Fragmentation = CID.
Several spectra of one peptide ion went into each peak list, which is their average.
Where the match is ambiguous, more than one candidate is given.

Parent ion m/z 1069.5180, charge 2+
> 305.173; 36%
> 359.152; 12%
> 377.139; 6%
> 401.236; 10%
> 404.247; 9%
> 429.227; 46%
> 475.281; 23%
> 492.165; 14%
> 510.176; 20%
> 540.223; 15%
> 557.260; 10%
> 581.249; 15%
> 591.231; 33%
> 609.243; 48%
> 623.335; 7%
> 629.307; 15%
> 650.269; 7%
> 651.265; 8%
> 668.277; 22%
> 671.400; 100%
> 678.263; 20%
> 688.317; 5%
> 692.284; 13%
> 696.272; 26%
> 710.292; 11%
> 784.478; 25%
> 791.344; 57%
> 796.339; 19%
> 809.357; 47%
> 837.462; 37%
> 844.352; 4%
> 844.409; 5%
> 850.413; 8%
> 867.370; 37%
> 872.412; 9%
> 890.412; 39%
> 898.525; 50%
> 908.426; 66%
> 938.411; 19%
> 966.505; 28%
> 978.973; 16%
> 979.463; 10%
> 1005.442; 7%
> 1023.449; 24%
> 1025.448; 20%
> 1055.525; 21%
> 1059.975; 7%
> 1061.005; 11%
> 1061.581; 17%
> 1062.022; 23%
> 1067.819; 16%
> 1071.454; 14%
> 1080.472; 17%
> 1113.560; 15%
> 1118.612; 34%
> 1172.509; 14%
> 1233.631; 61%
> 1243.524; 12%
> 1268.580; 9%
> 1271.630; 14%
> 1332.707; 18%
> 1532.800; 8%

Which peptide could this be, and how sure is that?
VTVEPPTLEFSAAQQTQEY
Estimated confidence: secure

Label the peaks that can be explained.
429.227 b4, 837.462 b8, 867.370 y7, 966.505 b9, 668.277 y5, 1025.448 y9, 796.339 y6, 938.411 y8, 540.223 y4, 1113.560 b10, 1172.509 y10, 1271.630 b12, 359.152 int. TQE, 1061.005 parent-NH3++, 401.236 a4, 651.265 y5-NH3, 650.269 y5-H2O, 623.335 b6